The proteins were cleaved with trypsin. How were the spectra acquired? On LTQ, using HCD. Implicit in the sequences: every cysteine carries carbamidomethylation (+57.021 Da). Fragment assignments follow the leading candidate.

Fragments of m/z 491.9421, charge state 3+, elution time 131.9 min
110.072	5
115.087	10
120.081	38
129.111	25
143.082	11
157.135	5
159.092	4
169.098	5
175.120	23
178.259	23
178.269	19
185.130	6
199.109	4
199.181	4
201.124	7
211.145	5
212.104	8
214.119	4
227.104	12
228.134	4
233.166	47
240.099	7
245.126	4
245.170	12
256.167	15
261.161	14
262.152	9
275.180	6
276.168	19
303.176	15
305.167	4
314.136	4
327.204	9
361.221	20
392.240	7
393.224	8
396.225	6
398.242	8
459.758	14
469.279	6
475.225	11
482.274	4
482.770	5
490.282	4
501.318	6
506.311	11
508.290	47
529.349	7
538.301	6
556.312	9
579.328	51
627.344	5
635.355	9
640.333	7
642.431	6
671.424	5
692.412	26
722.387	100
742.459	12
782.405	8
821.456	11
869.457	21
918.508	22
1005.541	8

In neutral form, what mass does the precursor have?
Applying (m/z − 1.00728) × 3 yields 1472.804 Da.

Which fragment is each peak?
* 175.12 = y1 +R
* 262.15 = y2 +S
* 361.22 = y3 +V
* 508.29 = y4 +F
* 579.33 = y5 +A
* 692.41 = y6 +L
* 821.46 = y7 +E
* 918.51 = y8 +P
* 459.76 = y8²⁺
* 1005.54 = y9 +S
* 143.08 = b2 +AA
* 256.17 = b3 +L
* 327.20 = b4 +A
* 398.24 = b5 +A
* 469.28 = b6 +A
* 556.31 = b7 +S
* 782.41 = b9 +PE
* 245.13 = y2-NH3
* 490.28 = y4-H2O
* 538.30 = b7-H2O
* 635.36 = b8-H2O
* 115.09 = a2
* 157.14 = AL-CO internal
* 185.13 = AL internal
* 199.11 = PE-CO internal
* 214.12 = AAA internal
* 227.10 = PE internal
* 314.14 = SPE internal
* 120.08 = immonium F

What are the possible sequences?
AALAAASPELAFVSR [99%]

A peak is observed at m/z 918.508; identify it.
Ion: y8. m/z: 918.508. Corresponds to the last 8 residues (PELAFVSR), charge 1+.

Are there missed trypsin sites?
None present.